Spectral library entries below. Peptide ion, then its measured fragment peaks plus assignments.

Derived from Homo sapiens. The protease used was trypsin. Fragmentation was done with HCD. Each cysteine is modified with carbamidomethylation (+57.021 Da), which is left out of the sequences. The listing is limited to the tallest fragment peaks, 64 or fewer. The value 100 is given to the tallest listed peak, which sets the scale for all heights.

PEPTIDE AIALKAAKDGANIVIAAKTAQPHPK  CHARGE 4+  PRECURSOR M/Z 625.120
{120.08, 5}
{129.10, 54} y1-H2O
{136.08, 5}
{157.13, 65} a2
{185.13, 41} b2
{196.97, 4}
{200.14, 8}
{226.15, 6} y2-H2O
{243.11, 5} internal GAN
{244.17, 35} y2
{256.00, 22}
{256.17, 30} b3
{270.02, 6}
{270.18, 5}
{274.01, 18}
{284.01, 100}
{297.03, 7}
{298.01, 6}
{298.18, 7}
{315.04, 33}
{369.25, 6} b4
{384.26, 5} b8++
{394.94, 4}
{441.98, 6}
{453.98, 18}
{455.96, 5}
{465.96, 16}
{471.99, 46}
{478.27, 21} y4
{479.96, 24}
{483.00, 7}
{483.99, 13}
{496.99, 33}
{497.98, 17}
{500.00, 5}
{507.97, 74}
{520.99, 6}
{521.98, 7}
{524.80, 7} y10++
{529.01, 13}
{539.00, 15}
{579.34, 6}
{581.34, 18} y11++
{605.37, 5}
{620.36, 5} y18+++
{620.86, 17} precursor-NH3++++
{630.88, 17} y12++
{667.71, 8} y20+++
{668.89, 6} b14++
{677.37, 13} y6
{710.41, 20} y21+++
{732.35, 5}
{734.39, 4}
{771.79, 23} y23+++
{778.42, 35} y7
{789.38, 17}
{809.47, 5} y24+++
{839.39, 7}
{865.98, 12} y17++
{906.51, 18} y8
{952.44, 28}
{977.53, 9}
{1048.59, 8} y10
{1261.75, 6}
Posterior probability: 99%